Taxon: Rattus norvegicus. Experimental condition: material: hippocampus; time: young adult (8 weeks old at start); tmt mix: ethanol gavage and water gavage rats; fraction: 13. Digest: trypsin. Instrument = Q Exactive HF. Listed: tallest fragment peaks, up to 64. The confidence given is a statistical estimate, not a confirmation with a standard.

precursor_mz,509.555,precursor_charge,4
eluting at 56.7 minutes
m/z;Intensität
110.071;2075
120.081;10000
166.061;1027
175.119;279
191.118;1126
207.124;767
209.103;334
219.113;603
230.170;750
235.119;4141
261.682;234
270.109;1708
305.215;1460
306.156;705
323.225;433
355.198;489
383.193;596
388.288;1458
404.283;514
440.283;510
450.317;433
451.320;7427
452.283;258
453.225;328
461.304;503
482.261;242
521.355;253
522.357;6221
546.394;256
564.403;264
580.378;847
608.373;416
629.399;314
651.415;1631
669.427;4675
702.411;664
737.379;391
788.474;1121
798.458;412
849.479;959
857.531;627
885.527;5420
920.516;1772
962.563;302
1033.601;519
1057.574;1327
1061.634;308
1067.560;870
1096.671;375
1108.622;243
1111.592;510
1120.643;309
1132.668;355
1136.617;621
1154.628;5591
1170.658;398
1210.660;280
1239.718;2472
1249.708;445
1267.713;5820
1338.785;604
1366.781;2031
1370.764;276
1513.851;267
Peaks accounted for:
- 451.320: y1+
- 522.357: y2+
- 261.682: y2++
- 669.427: y3+
- 235.119: b2+
- 306.156: b3+
- 453.225: b4+
- 885.527: b5+
- 1154.628: b8+
- 1267.713: b9+
- 1366.781: b10+
- 1513.851: b11+
- 651.415: y3-H2O+
- 1132.668: y8-H2O+
- 1136.617: b8-H2O+
- 1249.708: b9-H2O+
- 207.124: a2+
- 857.531: a5+
- 1239.718: a9+
- 1338.785: a10+
- 191.118: internal AF-CO
- 209.103: internal HA
- 219.113: internal AF
- 270.109: internal PGD
- 383.193: internal PGDL
- 482.261: internal PGDLV
- 580.378: internal FK(tmtpro)
- 702.411: internal K(tmtpro)PGD
- 788.474: internal HAFK(tmtpro)
- 110.071: Imm-H
- 120.081: Imm-F
- 305.215: whole tag
Interpretation: PHAFK(tmtpro)PGDLVFAK(tmtpro) 98%
PTMs: a TMTpro tag on K5 and a TMTpro tag on K13 | Matched intensity: 80% | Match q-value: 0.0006 | From protein: Hepatoma-derived growth factor-related protein 2 (Hdgfl2, Q925G1) | Location: 2-14 | Protein's organism: Rattus norvegicus | Measured neutral mass: 2034.191 Da | Residues the ladder does not order: P1-H2, P6-D8